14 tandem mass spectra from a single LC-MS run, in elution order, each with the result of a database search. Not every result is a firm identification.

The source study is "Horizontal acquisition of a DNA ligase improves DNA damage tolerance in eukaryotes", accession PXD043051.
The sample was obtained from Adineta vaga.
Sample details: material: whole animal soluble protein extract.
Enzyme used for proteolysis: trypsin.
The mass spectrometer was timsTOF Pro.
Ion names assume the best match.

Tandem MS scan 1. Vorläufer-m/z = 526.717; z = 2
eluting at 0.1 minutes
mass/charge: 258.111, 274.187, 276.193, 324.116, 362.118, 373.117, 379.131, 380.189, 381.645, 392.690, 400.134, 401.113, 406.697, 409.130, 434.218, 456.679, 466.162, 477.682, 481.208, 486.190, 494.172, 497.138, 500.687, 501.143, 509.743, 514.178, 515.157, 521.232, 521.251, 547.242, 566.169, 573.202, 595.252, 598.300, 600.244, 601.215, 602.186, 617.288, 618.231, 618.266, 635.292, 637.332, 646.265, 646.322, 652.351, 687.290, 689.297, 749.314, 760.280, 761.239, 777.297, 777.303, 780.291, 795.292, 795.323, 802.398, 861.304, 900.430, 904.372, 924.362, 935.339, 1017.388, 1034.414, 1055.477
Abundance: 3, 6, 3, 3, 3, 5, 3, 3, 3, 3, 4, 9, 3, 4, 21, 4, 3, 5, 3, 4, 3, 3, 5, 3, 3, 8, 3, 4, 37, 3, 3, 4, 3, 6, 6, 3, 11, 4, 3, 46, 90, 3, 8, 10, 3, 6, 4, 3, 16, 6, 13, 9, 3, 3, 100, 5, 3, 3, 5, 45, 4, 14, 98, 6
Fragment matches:
| m/z | ion |
|---|---|
| 274.187 | y2 +VR |
| 434.218 | y3 +C(cam) |
| 521.251 | y4 +S |
| 635.292 | y5 +N |
| 795.323 | y6 +C(cam) |
| 924.362 | y7 +E |
| 258.111 | b2 +QE |
| 617.288 | y5-H2O |
| 618.266 | y5-NH3 |
| 401.113 | b3-NH3 |
| 515.157 | b4-NH3 |
| 602.186 | b5-NH3 |
| 761.239 | b6-H2O |
Rank 1: QEC(cam)NSC(cam)VR (high, 99%)
Mods: carbamidomethylation on C3 and carbamidomethylation on C6 | Share of listed intensity explained: 53%

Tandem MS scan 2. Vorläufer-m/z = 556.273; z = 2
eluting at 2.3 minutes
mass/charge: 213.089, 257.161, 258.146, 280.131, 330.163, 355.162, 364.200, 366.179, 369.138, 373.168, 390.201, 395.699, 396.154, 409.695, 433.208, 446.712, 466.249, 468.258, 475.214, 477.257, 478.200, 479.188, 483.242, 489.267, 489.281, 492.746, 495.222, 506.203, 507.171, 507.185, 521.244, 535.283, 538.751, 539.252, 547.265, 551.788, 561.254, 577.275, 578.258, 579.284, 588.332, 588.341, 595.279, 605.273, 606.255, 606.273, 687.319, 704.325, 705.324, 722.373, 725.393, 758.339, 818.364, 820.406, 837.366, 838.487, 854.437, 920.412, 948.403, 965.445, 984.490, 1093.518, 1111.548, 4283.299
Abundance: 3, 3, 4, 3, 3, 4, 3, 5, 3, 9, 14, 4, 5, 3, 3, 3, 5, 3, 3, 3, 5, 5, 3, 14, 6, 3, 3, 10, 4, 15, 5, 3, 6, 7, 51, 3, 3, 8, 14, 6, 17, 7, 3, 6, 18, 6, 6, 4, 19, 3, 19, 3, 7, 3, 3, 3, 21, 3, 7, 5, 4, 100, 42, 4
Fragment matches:
| m/z | ion |
|---|---|
| 390.201 | y3 +NEK |
| 489.267 | y4 +V |
| 588.332 | y5 +V |
| 725.393 | y6 +H |
| 854.437 | y7 +E |
| 965.445 | b8 |
| 258.146 | y2-H2O |
| 373.168 | y3-NH3 |
| 483.242 | y8-H2O++ |
| 369.138 | b3-H2O |
| 506.203 | b4-H2O |
| 507.185 | b4-NH3 |
| 605.273 | b5-H2O |
| 606.255 | b5-NH3 |
| 704.325 | b6-H2O |
| 705.324 | b6-NH3 |
| 818.364 | b7-H2O |
| 409.695 | b7-H2O++ |
| 948.403 | b8-NH3 |
| 547.265 | p-H2O++ |
| 366.179 | internal EHV |
| 396.154 | internal EEH |
| 495.222 | internal EEHV |
Rank 1: QEEHVVNEK (high, 99%)
Mods: none | Share of listed intensity explained: 45%

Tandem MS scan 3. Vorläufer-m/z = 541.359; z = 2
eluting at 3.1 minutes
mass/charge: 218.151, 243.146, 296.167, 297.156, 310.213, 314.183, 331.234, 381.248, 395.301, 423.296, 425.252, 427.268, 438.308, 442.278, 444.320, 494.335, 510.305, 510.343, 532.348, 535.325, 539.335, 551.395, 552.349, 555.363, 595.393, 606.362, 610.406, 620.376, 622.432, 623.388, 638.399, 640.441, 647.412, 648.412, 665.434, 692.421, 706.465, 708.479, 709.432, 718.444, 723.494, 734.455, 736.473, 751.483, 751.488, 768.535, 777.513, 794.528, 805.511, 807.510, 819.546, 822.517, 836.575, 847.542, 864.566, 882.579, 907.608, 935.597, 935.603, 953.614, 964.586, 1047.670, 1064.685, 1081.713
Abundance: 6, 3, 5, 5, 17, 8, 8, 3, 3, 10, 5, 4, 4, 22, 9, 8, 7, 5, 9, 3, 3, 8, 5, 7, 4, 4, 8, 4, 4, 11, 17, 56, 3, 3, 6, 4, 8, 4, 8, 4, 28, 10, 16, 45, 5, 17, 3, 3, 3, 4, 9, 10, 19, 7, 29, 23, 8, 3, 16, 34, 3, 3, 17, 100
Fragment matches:
| m/z | ion |
|---|---|
| 218.151 | y2 +AK |
| 953.614 | y9 |
| 243.146 | b2 +KN |
| 510.305 | b5 +PIG |
| 623.388 | b6 +L |
| 736.473 | b7 +L |
| 864.566 | b8 +K |
| 935.603 | b9 +A |
| 606.362 | b6-NH3 |
| 847.542 | b8-NH3 |
| 595.393 | a6 |
| 708.479 | a7 |
| 836.575 | a8 |
| 907.608 | a9 |
| 532.348 | p-H2O++ |
| 1081.713 | p |
Rank 1: KNPIGLLKAK (medium, 80%)

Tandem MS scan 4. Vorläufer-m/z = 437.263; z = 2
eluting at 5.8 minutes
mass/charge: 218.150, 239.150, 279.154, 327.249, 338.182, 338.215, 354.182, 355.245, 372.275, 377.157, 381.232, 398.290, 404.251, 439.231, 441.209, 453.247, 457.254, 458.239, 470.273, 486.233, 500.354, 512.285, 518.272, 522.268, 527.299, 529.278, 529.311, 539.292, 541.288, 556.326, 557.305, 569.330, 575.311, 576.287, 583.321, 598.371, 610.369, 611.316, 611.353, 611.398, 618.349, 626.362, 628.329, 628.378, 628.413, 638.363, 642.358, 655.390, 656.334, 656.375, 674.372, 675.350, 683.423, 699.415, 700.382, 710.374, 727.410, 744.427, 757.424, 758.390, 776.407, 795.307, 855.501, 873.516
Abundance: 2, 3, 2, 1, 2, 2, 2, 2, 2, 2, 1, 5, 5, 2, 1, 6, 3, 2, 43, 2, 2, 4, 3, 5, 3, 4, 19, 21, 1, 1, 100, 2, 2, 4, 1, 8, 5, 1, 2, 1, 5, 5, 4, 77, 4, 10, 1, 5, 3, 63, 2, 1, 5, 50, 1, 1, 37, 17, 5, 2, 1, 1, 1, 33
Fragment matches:
| m/z | ion |
|---|---|
| 218.150 | y2 +AK |
| 404.251 | y4 +SV |
| 618.349 | y6 +VD |
| 355.245 | b3 +VRV |
| 470.273 | b4 +D |
| 557.305 | b5 +S |
| 279.154 | b5++ |
| 656.375 | b6 +V |
| 727.410 | b7 +A |
| 757.424 | y7-NH3 |
| 239.150 | b2-NH3 |
| 338.215 | b3-NH3 |
| 453.247 | b4-NH3 |
| 539.292 | b5-H2O |
| 638.363 | b6-H2O |
| 327.249 | a3 |
| 529.311 | a5 |
| 628.378 | a6 |
| 699.415 | a7 |
| 873.516 | p |
| 458.239 | internal RVDS |
Rank 1: VRVDSVAK (fairly high, 90%)
Mods: none | Share of listed intensity explained: 80%

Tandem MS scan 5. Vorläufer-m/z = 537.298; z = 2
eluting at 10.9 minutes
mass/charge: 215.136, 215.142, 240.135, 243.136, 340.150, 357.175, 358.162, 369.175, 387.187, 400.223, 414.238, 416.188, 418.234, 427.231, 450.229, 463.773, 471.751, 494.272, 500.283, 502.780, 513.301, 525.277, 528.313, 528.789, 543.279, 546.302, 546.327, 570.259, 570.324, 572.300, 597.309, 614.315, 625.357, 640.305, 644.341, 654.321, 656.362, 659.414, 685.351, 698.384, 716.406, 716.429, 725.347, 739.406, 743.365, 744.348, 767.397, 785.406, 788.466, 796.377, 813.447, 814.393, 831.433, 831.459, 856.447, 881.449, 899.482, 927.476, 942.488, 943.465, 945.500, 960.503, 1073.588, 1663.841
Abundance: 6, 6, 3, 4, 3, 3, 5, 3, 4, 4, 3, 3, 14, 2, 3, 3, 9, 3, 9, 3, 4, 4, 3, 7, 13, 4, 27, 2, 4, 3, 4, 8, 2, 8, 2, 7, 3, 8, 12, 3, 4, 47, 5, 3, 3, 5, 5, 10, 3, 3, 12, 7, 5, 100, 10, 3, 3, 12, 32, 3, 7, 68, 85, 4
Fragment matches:
| m/z | ion |
|---|---|
| 418.234 | y4 |
| 546.327 | y5 +K |
| 659.414 | y6 +I |
| 716.429 | y7 +G |
| 831.459 | y8 +D |
| 960.503 | y9 +E |
| 243.136 | b2 +LE |
| 358.162 | b3 +D |
| 656.362 | b6 +GIK |
| 785.406 | b7 +E |
| 856.447 | b8 +A |
| 927.476 | b9 +A |
| 400.223 | y4-H2O |
| 528.313 | y5-H2O |
| 813.447 | y8-H2O |
| 942.488 | y9-H2O |
| 943.465 | y9-NH3 |
| 471.751 | y9-H2O++ |
| 340.150 | b3-H2O |
| 767.397 | b7-H2O |
| 215.142 | a2 |
| 899.482 | a9 |
| 528.789 | p-NH3++ |
| 1073.588 | p |
| 414.238 | internal DGIK |
Rank 1: LEDGIKEAAK (high, 98%)
Mods: none | Share of listed intensity explained: 73%

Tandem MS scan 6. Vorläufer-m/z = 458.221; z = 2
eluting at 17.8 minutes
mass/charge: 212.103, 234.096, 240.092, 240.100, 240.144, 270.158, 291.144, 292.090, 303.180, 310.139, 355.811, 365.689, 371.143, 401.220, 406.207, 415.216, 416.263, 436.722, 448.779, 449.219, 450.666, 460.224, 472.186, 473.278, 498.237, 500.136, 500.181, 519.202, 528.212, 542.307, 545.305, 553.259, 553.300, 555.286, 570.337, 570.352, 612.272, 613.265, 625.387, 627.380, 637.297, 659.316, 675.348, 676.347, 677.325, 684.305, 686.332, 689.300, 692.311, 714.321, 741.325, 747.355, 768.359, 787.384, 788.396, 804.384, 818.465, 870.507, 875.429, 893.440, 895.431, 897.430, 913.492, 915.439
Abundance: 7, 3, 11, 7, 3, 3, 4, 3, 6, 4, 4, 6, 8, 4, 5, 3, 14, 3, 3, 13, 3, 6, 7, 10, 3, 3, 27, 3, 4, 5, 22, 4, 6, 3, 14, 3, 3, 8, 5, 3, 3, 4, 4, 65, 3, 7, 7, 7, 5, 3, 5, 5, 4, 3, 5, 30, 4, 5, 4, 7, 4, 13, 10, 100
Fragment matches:
| m/z | ion |
|---|---|
| 303.180 | y2 +QR |
| 416.263 | y3 +L |
| 545.305 | y4 +E |
| 676.347 | y5 +M |
| 240.100 | b2 +(pyro)-QQ |
| 371.143 | b3 +M |
| 500.181 | b4 +E |
| 613.265 | b5 +L |
| 741.325 | b6 +Q |
| 659.316 | y5-NH3 |
| 787.384 | y6-NH3 |
| 212.103 | a2 |
| 472.186 | a4 |
| 449.219 | p-H2O++ |
| 915.439 | p |
Rank 1: (pyro)-QQMELQR (medium, 65%)

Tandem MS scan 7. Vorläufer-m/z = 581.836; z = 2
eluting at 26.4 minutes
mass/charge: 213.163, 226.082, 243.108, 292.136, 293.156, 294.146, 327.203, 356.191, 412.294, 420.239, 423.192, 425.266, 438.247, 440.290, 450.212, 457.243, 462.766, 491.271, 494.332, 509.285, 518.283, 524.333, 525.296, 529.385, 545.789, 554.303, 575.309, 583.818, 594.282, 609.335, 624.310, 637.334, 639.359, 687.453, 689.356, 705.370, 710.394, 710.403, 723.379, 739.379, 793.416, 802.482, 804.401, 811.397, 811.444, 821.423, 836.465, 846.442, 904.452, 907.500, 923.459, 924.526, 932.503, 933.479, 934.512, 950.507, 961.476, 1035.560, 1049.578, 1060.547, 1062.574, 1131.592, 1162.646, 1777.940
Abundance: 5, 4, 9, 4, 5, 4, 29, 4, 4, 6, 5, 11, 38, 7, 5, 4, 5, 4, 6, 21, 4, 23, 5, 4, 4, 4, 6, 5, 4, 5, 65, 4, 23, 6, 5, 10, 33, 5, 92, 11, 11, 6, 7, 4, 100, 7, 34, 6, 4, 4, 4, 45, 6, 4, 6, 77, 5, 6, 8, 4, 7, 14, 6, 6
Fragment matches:
| m/z | ion |
|---|---|
| 438.247 | y4 |
| 509.285 | y5 +A |
| 624.310 | y6 +D |
| 723.379 | y7 +V |
| 836.465 | y8 +L |
| 950.507 | y9 +N |
| 1049.578 | y10 +V |
| 525.296 | y10++ |
| 213.163 | b2 +IV |
| 327.203 | b3 +N |
| 440.290 | b4 +L |
| 420.239 | y4-H2O |
| 705.370 | y7-H2O |
| 932.503 | y9-H2O |
| 933.479 | y9-NH3 |
| 412.294 | a4 |
Rank 1: IVNLVDAPGHK (high, 98%)
Mods: none | Share of listed intensity explained: 47%

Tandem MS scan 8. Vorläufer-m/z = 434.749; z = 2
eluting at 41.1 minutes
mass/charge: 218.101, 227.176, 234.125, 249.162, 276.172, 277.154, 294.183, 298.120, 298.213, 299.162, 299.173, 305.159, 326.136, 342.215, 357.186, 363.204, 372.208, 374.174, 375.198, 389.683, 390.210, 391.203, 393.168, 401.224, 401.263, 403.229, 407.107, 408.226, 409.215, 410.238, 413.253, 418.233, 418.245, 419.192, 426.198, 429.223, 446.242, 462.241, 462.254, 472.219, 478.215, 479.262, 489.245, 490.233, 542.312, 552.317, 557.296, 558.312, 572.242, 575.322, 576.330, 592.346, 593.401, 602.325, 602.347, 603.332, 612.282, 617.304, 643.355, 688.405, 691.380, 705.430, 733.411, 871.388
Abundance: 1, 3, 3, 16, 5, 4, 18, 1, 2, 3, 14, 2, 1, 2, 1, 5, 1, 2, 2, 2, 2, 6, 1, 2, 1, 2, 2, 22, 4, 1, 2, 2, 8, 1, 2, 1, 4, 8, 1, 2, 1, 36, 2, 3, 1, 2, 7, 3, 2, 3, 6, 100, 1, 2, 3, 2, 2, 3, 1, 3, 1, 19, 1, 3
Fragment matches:
| m/z | ion |
|---|---|
| 294.183 | y2 +FK |
| 408.226 | y3 +N |
| 479.262 | y4 +A |
| 592.346 | y5 +L |
| 705.430 | y6 +I |
| 277.154 | b2 +YI |
| 575.322 | b5 +LAN |
| 276.172 | y2-H2O |
| 391.203 | y3-NH3 |
| 462.241 | y4-NH3 |
| 688.405 | y6-NH3 |
| 249.162 | a2 |
| 227.176 | internal IL |
| 298.213 | internal ILA |
| 299.173 | internal LAN |
| 446.242 | internal LANF |
Rank 1: YILANFK (fairly high, 90%)
Mods: none | Share of listed intensity explained: 71%

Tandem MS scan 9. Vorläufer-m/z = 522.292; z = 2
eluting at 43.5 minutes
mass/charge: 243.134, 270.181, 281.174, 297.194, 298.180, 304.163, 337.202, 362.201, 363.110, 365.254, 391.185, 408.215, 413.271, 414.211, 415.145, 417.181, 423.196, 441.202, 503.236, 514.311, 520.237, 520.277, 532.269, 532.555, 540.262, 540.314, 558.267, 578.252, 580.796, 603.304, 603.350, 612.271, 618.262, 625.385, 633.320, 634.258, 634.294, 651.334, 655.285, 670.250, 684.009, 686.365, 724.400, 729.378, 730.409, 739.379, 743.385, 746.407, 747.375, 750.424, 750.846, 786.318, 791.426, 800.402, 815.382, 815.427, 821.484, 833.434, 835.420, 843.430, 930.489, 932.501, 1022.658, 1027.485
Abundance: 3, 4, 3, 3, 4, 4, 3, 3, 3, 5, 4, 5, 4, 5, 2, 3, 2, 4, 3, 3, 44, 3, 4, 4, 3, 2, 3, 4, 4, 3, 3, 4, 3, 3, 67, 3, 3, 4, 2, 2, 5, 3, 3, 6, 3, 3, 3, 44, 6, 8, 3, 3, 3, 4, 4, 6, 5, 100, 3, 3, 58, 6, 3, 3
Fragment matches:
| m/z | ion |
|---|---|
| 304.163 | y2 +ER |
| 520.237 | y4 +ES |
| 633.320 | y5 +L |
| 746.407 | y6 +L |
| 833.434 | y7 +S |
| 930.489 | y8 +P |
| 298.180 | b3 +LPS |
| 729.378 | y6-NH3 |
| 815.427 | y7-H2O |
| 408.215 | y7-H2O++ |
| 270.181 | a3 |
| 243.134 | internal LE |
Rank 1: LPSLLESER (fairly high, 95%)
Mods: none | Share of listed intensity explained: 66%

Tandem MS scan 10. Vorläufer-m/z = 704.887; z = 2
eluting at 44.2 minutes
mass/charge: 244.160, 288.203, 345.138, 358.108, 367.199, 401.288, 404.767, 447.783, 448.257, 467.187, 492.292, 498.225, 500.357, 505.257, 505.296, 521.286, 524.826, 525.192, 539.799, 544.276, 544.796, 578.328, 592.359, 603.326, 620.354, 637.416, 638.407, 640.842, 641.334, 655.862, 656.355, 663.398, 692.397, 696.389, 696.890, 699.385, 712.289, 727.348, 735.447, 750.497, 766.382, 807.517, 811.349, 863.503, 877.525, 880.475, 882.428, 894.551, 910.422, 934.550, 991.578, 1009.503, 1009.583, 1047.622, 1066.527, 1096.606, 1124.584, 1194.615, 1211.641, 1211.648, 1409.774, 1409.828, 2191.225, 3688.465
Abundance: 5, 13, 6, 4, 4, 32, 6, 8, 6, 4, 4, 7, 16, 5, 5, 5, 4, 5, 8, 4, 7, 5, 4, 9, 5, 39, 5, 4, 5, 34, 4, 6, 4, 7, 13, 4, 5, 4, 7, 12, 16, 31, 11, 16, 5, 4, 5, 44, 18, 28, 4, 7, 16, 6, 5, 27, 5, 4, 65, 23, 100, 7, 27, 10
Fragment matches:
| m/z | ion |
|---|---|
| 735.447 | y7 |
| 863.503 | y8 +Q |
| 1047.622 | y10 +LA |
| 1066.527 | b10 |
Rank 1: ETMLAQAAIHVPK (fairly high, 85%)
Mods: none | Share of listed intensity explained: 4%
Probably co-isolated: VVDSDSGLHVILR [z=2] - y2 288.203, y6 750.497, y7 807.517, y8 894.551, b9 910.422, y10 1096.606

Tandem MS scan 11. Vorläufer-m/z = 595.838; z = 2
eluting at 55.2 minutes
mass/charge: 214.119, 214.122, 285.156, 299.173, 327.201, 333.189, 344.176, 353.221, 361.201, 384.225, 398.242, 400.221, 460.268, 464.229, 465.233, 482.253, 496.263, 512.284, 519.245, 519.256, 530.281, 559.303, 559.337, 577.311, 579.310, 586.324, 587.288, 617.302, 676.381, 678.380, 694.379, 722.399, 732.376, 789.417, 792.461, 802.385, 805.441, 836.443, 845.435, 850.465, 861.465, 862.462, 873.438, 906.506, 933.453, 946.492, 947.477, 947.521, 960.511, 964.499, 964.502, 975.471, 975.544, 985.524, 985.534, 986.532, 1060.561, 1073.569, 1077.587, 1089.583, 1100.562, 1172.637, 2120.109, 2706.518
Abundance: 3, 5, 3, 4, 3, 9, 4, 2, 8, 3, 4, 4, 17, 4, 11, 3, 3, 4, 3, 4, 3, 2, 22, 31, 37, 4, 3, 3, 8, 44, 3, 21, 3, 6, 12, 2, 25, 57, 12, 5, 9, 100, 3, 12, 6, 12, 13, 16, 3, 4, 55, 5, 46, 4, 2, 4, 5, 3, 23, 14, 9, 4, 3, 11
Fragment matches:
| m/z | ion |
|---|---|
| 361.201 | y2 +WR |
| 460.268 | y3 +V |
| 559.337 | y4 +V |
| 722.399 | y5 +Y |
| 836.443 | y6 +N |
| 964.499 | y7 +Q |
| 1077.587 | y8 +L |
| 344.176 | y2-NH3 |
| 947.477 | y7-NH3 |
| 1060.561 | y8-NH3 |
| 519.256 | internal LQNY |
Rank 1: ILQNYVVWR (high, 99%)
Mods: none | Share of listed intensity explained: 23%
Probably co-isolated: VNIGQVIMSAR [z=2] - b2 214.119, b3 327.201, y3 333.189, b4 384.225, y4 464.229, b5 512.284, y5 577.311, y6 676.381, y8 861.465

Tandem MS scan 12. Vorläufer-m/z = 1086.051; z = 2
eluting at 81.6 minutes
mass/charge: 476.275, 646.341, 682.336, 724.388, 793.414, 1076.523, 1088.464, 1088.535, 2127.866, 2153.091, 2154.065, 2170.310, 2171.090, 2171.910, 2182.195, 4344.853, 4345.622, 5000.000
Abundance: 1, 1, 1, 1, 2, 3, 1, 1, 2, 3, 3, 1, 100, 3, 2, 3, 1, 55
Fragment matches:
| m/z | ion |
|---|---|
| 476.275 | y4 |
| 724.388 | y6 +TF |
| 2171.090 | p |
Rank 1: KSDFEGQLTQLEATFTLDK (low, 60%)

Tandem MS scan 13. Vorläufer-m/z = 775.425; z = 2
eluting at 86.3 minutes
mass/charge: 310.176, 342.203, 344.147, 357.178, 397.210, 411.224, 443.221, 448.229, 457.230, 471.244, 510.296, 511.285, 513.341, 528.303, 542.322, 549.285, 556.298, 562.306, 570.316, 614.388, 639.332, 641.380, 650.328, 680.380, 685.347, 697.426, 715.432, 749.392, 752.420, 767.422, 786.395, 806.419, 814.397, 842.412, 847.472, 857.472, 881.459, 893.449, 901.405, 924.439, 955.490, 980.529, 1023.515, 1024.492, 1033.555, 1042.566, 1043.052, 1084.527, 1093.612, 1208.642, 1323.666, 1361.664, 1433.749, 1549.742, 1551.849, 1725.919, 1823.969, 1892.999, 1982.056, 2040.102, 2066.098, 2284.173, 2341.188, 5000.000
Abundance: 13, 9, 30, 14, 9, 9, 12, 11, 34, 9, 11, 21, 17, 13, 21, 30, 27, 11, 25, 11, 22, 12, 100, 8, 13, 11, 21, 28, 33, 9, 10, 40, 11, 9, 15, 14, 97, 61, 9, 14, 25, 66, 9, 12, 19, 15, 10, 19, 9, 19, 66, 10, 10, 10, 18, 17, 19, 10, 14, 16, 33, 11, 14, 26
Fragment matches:
| m/z | ion |
|---|---|
| 310.176 | y2 +YK |
| 397.210 | y3 +S |
| 510.296 | y4 +L |
| 639.332 | y5 +E |
| 752.420 | y6 +L |
| 881.459 | y7 +E |
| 443.221 | b4 |
| 556.298 | b5 +L |
| 1433.749 | y12-NH3 |
| 528.303 | a5 |
Rank 1: VLDDLLELELSYK (high, 99%)
Mods: none | Share of listed intensity explained: 18%

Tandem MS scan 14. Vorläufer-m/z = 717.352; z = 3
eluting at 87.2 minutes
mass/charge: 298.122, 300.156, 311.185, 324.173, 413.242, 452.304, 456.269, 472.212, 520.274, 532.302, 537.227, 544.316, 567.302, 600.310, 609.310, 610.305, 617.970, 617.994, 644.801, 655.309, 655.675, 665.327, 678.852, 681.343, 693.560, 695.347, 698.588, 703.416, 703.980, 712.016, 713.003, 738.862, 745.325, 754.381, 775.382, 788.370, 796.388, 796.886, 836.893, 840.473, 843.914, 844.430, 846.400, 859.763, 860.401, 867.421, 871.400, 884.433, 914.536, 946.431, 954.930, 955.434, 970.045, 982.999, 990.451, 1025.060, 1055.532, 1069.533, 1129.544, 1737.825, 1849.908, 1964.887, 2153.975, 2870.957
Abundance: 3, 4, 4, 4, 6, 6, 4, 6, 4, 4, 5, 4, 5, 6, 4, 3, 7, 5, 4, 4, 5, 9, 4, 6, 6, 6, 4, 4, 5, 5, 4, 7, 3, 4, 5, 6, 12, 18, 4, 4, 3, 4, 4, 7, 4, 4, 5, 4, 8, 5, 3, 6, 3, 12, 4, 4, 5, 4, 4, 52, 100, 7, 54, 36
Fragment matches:
| m/z | ion |
|---|---|
| 609.310 | y5 |
| 871.400 | y7 +FD |
| 1055.532 | y9 +AL |
| 665.327 | y11++ +HH |
| 738.862 | y12++ +F |
| 1737.825 | y14 +FN |
| 300.156 | b3 +DAL |
| 413.242 | b4 +I |
| 884.433 | b15-H2O++ |
Rank 1: DALIFNFHHALFDFPSMK (medium, 75%)